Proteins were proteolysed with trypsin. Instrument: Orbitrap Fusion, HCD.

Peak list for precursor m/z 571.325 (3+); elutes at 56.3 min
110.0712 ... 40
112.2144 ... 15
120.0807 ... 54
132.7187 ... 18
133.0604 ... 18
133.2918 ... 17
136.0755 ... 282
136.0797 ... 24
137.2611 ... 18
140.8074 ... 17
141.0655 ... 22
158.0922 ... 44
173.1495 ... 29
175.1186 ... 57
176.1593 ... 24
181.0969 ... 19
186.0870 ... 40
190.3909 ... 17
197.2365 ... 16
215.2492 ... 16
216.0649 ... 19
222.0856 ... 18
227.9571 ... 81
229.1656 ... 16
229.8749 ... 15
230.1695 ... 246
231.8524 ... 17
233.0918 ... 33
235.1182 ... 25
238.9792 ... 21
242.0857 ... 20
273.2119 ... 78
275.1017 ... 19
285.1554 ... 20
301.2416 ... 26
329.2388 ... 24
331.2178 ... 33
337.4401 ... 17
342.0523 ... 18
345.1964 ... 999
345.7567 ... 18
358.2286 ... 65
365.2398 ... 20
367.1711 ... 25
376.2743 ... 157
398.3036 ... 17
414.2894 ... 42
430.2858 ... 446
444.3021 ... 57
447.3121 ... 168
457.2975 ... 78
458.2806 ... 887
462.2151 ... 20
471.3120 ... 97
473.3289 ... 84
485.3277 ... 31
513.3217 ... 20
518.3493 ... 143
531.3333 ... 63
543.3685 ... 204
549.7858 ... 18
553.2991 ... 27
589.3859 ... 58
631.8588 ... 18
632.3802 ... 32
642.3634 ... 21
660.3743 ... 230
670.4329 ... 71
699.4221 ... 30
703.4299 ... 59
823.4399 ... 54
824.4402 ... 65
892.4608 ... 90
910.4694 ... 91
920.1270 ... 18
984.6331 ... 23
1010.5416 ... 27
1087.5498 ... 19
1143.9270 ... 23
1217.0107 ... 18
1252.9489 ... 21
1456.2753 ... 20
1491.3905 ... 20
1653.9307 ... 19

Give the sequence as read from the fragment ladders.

The precursor at m/z 571.325 with charge 3+ has a neutral mass of 1710.953 Da.

Reading the y ions from the C-terminus, with water plus a proton (19.018) as the start:
y1 376.2743: +357.2565 = K(+229.16)
y2 447.3121: +71.0378 = A
y3 518.3493: +71.0372 = A
y4 589.3859: +71.0366 = A
y5 703.4299: +114.0440 = N
Intact peptide (MH+) less the final y ion: 1008.53 = an unresolved gap

b series (read from the N-terminus; start 1.007, a proton):
b1 331.2178: +330.2105 = T with the terminal +229.16
b2 444.3021: +113.0843 = L/I
b3 531.3333: +87.0312 = S
b4 660.3743: +129.0410 = E
b5 823.4399: +163.0656 = Y
b6 910.4694: +87.0295 = S

Between the cleavages of b 910.4694 and y 703.4299, by the precursor mass: 99.07 = V

matched_peptide = (tmt)-TLSEYSVNAAAK(tmt); calculated_mass = 1710.956 Da. These steps cannot tell L from I.

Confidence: 99%
Identified fragments: 136.0755 (imm. Y); 230.1695 (tag ion); 285.1554 (int. VNA); 331.2178 (b1); 376.2743 (y1); 430.2858 (y2-NH3); 444.3021 (b2); 447.3121 (y2); 513.3217 (b3-H2O); 518.3493 (y3); 531.3333 (b3); 589.3859 (y4); 632.3802 (a4); 642.3634 (b4-H2O); 660.3743 (b4); 703.4299 (y5); 823.4399 (b5); 892.4608 (b6-H2O); 910.4694 (b6)